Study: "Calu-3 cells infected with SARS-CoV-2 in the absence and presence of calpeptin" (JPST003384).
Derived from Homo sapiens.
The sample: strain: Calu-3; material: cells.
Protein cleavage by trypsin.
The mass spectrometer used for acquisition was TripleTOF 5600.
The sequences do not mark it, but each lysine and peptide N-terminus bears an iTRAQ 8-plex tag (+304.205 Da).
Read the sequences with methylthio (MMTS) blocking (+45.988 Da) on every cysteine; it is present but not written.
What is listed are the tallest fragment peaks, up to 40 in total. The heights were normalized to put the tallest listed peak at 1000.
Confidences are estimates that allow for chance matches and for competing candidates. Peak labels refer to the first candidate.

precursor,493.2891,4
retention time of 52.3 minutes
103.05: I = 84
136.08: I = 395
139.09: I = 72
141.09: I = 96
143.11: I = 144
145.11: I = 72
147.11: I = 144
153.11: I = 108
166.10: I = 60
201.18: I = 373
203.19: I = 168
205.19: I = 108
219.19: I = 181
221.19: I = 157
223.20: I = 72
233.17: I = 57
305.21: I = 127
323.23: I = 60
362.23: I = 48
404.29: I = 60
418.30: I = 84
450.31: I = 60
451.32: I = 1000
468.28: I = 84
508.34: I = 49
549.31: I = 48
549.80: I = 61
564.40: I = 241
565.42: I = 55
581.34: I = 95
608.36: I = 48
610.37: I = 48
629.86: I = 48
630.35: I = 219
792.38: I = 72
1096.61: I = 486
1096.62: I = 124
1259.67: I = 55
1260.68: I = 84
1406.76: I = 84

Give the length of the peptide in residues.
The peptide is 10 residues long.

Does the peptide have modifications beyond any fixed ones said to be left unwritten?
No.

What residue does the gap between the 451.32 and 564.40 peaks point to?
Between the peaks lies a gap of 113.08, matching leucine or isoleucine (L/I), for which the residue mass is 113.08.

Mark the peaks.
451.32 → y1
564.40 → y2
468.28 → b1
1096.61 → b6
1259.67 → b7
630.35 → b7++
1406.76 → b8
136.08 → Y immonium
1260.68 → b7 M+1

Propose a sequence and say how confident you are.
YRPLFDYFLK - 99%

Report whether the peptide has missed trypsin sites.
No, none.

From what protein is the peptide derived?
Isoleucine--tRNA ligase, cytoplasmic (IARS1, P41252), residues 289 to 298.

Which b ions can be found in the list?
b1, b6, b7 and b8.

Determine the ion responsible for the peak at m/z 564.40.
mz=564.40; ion=y2; description=the last 2 residues (LK), charge 1+